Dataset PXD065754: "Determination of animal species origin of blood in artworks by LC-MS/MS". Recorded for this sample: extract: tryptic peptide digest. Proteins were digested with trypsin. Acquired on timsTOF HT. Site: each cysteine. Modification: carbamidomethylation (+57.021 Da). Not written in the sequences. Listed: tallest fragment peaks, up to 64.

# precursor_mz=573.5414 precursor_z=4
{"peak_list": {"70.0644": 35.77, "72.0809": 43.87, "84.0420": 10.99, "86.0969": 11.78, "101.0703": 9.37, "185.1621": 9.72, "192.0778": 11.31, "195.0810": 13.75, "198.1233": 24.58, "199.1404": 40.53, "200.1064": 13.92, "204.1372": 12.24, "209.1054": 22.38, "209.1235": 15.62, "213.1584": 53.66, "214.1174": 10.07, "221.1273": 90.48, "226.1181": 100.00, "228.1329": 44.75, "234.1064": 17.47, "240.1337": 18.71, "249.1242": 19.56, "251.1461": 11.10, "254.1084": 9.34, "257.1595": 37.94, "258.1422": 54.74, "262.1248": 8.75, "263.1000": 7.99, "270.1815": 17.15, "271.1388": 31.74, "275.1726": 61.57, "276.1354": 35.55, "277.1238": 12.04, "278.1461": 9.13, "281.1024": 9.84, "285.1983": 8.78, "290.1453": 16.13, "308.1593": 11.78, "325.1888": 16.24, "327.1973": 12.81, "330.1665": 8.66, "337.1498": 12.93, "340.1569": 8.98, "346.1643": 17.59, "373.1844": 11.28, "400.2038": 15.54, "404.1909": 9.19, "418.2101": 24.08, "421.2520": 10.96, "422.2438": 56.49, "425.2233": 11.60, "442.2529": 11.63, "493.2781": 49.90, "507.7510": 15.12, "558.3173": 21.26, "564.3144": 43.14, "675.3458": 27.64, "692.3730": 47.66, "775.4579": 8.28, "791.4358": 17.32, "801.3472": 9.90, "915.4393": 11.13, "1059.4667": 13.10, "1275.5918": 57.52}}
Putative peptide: VLAHHFGHDFNPQVQAAFQK, very strong
Mods: none; Error: -1.3 ppm; Bond coverage: 11 of 19; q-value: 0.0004; Measured neutral mass: 2290.136 Da; Cleavage: one end was not made by the enzyme; Residues the ladder does not order: V1-L2, A3-H4, F6-D9, F10-N11, P12-Q13, Q19-K20
Peaks accounted for: 275.1726 = y(2), 422.2438 = y(3), 493.2781 = y(4), 564.3144 = y(5), 692.3730 = y(6), 791.4358 = y(7), 213.1584 = b(2), 421.2520 = b(4), 558.3173 = b(5), 507.7510 = b(9)(2+), 1275.5918 = b(11), 257.1595 = y(2)-H2O, 258.1422 = y(2)-NH3, 675.3458 = y(6)-NH3, 185.1621 = a(2), 198.1233 = int PQ-CO, 209.1054 = int AH, 226.1181 = int PQ, 228.1329 = int QV, 271.1388 = int QAA, 276.1354 = int FQ, 325.1888 = int PQV, 346.1643 = int AHH, 418.2101 = int QAAF, 70.0644 = immonium P, 72.0809 = immonium V, 86.0969 = immonium L/I, 101.0703 = immonium Q